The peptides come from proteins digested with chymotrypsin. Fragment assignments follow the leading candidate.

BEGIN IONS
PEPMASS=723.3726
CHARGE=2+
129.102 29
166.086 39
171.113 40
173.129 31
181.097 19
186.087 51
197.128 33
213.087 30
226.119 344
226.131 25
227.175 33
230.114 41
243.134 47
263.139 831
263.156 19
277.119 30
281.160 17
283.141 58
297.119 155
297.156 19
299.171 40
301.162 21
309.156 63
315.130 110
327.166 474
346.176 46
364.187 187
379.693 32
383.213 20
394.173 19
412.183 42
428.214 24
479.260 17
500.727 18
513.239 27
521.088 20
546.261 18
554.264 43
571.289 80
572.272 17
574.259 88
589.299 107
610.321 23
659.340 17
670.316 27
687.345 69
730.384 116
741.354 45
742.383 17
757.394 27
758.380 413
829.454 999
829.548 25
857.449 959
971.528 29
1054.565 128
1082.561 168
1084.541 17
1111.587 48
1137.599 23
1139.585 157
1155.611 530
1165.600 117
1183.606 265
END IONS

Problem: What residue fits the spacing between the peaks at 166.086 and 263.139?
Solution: The spacing of 97.053 matches proline (P), whose residue mass is 97.053.

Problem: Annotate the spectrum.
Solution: 166.086 -> y1; 171.113 -> int. AV; 197.128 -> int. VP; 226.119 -> int. PQ; 230.114 -> int. QT; 243.134 -> int. EI; 263.139 -> y2; 301.162 -> b3; 309.156 -> int. PQT-H2O; 327.166 -> int. PQT; 346.176 -> y3-H2O; 364.187 -> y3; 379.693 -> b8^2+; 546.261 -> a6; 571.289 -> y5-H2O; 572.272 -> y5-NH3; 574.259 -> b6; 589.299 -> y5; 670.316 -> b7-NH3; 687.345 -> b7; 730.384 -> a8; 741.354 -> b8-NH3; 742.383 -> y7-NH3; 758.380 -> b8; 829.454 -> a9; 857.449 -> b9; 1054.565 -> a11; 1082.561 -> b11; 1155.611 -> a12; 1165.600 -> b12-H2O; 1183.606 -> b12

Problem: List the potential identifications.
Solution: SGRSGEIAVPQTPF
ID confidence: 0.99

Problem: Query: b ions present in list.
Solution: b3, b6, b7, b8, b9, b11 and b12.

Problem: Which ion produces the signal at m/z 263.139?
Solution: The peak at m/z 263.139 is the ion y2, which here means the last 2 residues (PF), charge 1+.